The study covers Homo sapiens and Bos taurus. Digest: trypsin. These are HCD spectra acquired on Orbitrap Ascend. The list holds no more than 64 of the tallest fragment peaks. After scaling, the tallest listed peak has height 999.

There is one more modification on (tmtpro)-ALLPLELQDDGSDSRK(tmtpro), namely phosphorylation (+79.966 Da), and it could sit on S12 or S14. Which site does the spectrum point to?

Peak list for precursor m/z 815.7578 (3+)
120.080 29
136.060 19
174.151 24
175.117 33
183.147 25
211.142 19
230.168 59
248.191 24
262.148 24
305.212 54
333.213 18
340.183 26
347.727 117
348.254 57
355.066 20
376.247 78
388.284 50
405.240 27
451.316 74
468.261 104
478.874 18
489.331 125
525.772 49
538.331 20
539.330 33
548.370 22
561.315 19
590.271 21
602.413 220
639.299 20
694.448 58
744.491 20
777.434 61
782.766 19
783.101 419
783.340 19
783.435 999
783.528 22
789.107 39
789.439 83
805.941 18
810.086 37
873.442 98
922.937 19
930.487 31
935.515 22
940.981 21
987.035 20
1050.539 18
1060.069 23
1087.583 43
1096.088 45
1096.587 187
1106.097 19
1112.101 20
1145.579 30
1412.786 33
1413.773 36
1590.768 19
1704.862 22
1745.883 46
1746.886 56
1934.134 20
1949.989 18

The site is S12, that is, (tmtpro)-ALLPLELQDDGS(ph)DSRK(tmtpro). The site that agrees with y3 2+ at 347.727, y4 2+ at 405.240 and y3 at 694.448 is S12 and not S14.

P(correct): 99%
Labelled peaks: whole tag (305.212) | internal-PLE (340.183) | y3 2+ (347.727) | a1 (348.254) | b1 (376.247) | y4 2+ (405.240) | y1 (451.316) | y6-H3PO4 2+ (468.261) | b2 (489.331) | y7-H3PO4 2+ (525.772) | b3 (602.413) | y3 (694.448) | p-H3PO4 3+ (783.101) | p-H3PO4 3+ isotope (783.435) | p-NH3 3+ (810.086) | y13-H3PO4 2+ (873.442) | y6-H3PO4 (935.515) | y7-H3PO4 (1050.539) | b10 (1412.786) | y13-H3PO4 (1745.883) | y13-H3PO4 isotope (1746.886)